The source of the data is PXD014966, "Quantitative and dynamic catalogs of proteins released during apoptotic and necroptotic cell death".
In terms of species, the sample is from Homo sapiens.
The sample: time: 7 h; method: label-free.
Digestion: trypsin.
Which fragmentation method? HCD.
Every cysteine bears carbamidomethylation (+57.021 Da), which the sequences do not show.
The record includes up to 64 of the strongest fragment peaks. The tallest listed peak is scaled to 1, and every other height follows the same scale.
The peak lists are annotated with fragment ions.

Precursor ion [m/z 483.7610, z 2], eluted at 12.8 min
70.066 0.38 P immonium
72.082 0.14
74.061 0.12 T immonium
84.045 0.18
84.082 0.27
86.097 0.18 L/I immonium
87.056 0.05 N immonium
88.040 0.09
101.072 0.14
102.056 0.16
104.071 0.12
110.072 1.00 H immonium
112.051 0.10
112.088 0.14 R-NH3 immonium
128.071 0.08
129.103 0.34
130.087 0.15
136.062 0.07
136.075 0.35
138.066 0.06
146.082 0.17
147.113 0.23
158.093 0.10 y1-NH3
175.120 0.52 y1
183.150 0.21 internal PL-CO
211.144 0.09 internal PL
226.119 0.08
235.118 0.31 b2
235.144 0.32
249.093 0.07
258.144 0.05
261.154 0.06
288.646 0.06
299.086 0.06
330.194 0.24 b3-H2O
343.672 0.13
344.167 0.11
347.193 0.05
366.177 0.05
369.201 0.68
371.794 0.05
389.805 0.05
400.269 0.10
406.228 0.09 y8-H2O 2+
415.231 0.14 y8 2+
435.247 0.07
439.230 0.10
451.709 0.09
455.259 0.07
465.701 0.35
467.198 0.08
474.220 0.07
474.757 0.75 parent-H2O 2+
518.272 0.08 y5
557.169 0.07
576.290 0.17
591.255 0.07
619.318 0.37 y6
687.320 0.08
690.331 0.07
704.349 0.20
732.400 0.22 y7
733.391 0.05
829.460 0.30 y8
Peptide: HPLTANASR, 0.99
Mods: none; Elemental formula: C40H67N15O13; Precursor error: +3.3 ppm; Share of listed intensity explained: 47%; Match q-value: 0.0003; Protein: 1-phosphatidylinositol 4,5-bisphosphate phosphodiesterase beta-2 (PLCB2, Q00722); Protein positions: 136-144; Species: Homo sapiens; Measured neutral mass: 965.507 Da; Order taken from the database: A5-S8